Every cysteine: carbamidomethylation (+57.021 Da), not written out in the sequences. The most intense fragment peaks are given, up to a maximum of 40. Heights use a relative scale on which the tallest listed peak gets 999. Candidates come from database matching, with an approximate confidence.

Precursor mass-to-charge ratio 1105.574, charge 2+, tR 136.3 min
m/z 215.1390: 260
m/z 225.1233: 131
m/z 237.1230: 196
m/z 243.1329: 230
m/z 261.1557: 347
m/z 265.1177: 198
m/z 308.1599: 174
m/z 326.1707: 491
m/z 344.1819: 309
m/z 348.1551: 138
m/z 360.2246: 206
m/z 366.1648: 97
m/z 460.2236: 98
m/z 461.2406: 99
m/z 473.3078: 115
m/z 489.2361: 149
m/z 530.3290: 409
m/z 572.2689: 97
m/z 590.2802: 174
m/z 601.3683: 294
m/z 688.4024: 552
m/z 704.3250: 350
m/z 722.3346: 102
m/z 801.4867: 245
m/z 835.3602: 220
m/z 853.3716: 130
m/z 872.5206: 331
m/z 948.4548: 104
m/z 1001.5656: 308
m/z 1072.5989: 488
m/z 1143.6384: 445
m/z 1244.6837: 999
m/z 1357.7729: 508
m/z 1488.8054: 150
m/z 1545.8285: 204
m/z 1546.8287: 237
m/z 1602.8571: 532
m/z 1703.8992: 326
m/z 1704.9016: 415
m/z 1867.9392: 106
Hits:
#1 ELTYTGGMITAAEALSAGLVNK - almost certain
PTMs: none
Elemental formula: C96H160N24O33S
Matched intensity: 95%
Cleavages seen: 19 of 21
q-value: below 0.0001
Peak assignments:
m/z 215.1390: 260 <a2+>
m/z 225.1233: 131 <b2-H2O+>
m/z 237.1230: 196 <internal TY-CO>
m/z 243.1329: 230 <b2+>
m/z 261.1557: 347 <y2+>
m/z 265.1177: 198 <internal TY>
m/z 308.1599: 174 <none>
m/z 326.1707: 491 <b3-H2O+>
m/z 344.1819: 309 <b3+>
m/z 348.1551: 138 <internal TYT-H2O>
m/z 360.2246: 206 <y3+>
m/z 366.1648: 97 <internal TYT>
m/z 460.2236: 98 <none>
m/z 461.2406: 99 <none>
m/z 473.3078: 115 <y4+>
m/z 489.2361: 149 <b4-H2O+>
m/z 530.3290: 409 <y5+>
m/z 572.2689: 97 <none>
m/z 590.2802: 174 <b5-H2O+>
m/z 601.3683: 294 <y6+>
m/z 688.4024: 552 <y7+>
m/z 704.3250: 350 <b7-H2O+>
m/z 722.3346: 102 <b7+>
m/z 801.4867: 245 <y8+>
m/z 835.3602: 220 <b8-H2O+>
m/z 853.3716: 130 <b8+>
m/z 872.5206: 331 <y9+>
m/z 948.4548: 104 <b9-H2O+>
m/z 1001.5656: 308 <y10+>
m/z 1072.5989: 488 <y11+>
m/z 1143.6384: 445 <y12+>
m/z 1244.6837: 999 <y13+>
m/z 1357.7729: 508 <y14+>
m/z 1488.8054: 150 <y15+>
m/z 1545.8285: 204 <y16+>
m/z 1546.8287: 237 <y16+ iso1>
m/z 1602.8571: 532 <y17+>
m/z 1703.8992: 326 <y18+>
m/z 1704.9016: 415 <y18+ iso1>
m/z 1867.9392: 106 <none>

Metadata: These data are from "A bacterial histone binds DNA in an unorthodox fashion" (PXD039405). Recorded for this sample: organism: Bdellovibrio bacteriovorus; material: cells; extract: whole cell extract; method: Q Exactive, HCD, 120 min gradient. Protein digestion was performed with trypsin. Precursor fragmentation: HCD.